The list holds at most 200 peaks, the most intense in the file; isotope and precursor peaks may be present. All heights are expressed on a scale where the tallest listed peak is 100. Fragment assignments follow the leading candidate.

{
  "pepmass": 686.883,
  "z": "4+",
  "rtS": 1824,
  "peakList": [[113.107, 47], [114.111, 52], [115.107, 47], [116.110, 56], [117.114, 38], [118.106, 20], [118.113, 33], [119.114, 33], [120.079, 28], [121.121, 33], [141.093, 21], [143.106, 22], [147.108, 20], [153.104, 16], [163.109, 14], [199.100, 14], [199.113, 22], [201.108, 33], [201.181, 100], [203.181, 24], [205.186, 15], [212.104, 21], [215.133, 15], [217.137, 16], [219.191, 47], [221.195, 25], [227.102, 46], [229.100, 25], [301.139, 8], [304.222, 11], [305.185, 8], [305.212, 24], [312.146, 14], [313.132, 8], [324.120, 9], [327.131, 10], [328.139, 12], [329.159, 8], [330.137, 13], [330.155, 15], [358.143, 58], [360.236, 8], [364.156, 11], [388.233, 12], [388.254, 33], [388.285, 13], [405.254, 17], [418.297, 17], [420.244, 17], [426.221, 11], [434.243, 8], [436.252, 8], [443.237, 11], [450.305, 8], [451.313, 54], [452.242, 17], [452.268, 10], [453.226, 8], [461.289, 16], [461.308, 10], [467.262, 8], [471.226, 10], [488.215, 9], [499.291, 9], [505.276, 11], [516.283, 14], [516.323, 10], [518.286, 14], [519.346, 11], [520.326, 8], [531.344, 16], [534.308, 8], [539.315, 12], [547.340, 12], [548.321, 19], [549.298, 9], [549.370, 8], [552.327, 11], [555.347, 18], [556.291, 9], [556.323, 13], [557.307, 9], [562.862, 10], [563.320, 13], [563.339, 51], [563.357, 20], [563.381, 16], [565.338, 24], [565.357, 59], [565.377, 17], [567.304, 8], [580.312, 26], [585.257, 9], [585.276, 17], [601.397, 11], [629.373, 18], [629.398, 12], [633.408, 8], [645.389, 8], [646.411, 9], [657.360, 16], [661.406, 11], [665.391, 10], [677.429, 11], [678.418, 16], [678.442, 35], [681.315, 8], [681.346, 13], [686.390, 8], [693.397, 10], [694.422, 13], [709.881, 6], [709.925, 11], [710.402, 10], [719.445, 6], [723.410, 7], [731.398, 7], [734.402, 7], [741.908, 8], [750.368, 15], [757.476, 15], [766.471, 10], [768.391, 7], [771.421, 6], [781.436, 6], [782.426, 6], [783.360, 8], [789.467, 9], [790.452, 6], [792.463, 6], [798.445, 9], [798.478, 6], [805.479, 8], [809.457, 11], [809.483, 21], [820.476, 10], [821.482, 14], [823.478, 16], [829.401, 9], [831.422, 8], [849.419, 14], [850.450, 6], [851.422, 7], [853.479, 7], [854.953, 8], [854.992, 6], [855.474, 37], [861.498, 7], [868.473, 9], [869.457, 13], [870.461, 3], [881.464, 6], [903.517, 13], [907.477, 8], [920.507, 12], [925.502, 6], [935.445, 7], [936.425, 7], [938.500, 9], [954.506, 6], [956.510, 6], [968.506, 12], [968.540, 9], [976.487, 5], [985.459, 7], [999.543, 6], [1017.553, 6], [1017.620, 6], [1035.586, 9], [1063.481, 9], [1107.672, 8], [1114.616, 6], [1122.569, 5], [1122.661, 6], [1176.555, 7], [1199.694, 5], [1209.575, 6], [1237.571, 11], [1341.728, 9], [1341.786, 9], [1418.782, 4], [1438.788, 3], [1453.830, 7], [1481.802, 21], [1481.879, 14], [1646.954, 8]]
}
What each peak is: 451.313 -> y1 +K(+304.21), 565.357 -> y2 +N, 678.442 -> y3 +L, 809.483 -> y4 +M, 405.254 -> y4^2, 1035.586 -> y6 +PE, 518.286 -> y6^2, 452.242 -> b1 +(+304.21)-M(+15.99), 580.312 -> b2 +Q, 693.397 -> b3 +L, 563.357 -> b4^2 +K(+304.21), 741.908 -> b7^2 +PME, 798.445 -> b8^2 +I, 855.474 -> b9^2 +N, 968.540 -> b11^2 +PE, 661.406 -> y3-NH3, 792.463 -> y4-NH3, 920.507 -> y5-H2O, 1017.553 -> y6-H2O, 1107.672 -> b4-H2O, 789.467 -> b8-H2O^2, 665.391 -> a3, 305.212 -> whole tag, 113.107 -> reporter ion, 114.111 -> reporter ion, 115.107 -> reporter ion, 116.110 -> reporter ion, 117.114 -> reporter ion, 118.106 -> reporter ion, 118.113 -> reporter ion, 119.114 -> reporter ion, 121.121 -> reporter ion
Proposed peptide: (+304.21)-M(+15.99)QLK(+304.21)PMEINPEMLNK(+304.21), 0.99
Modified residues: an iTRAQ 8-plex tag on the N-terminus, oxidation on M1, an iTRAQ 8-plex tag on K4 and an iTRAQ 8-plex tag on K15
Molecular formula: C99[13C]21H206N29[15N]3O33S3
Calculated mass: 2743.5203 Da
Matched intensity: 29%
Bonds covered: 11 of 14
From protein: Ubiquitin carboxyl-terminal hydrolase isozyme L1 (Uchl1, Q00981)
Organism: Rattus norvegicus
Measured neutral mass: 2743.503 Da

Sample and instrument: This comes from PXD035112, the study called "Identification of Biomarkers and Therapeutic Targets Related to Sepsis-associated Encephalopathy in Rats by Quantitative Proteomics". Sample species: Rattus norvegicus. Digestion was done with trypsin. The experiment used TripleTOF 5600 as its mass spectrometer.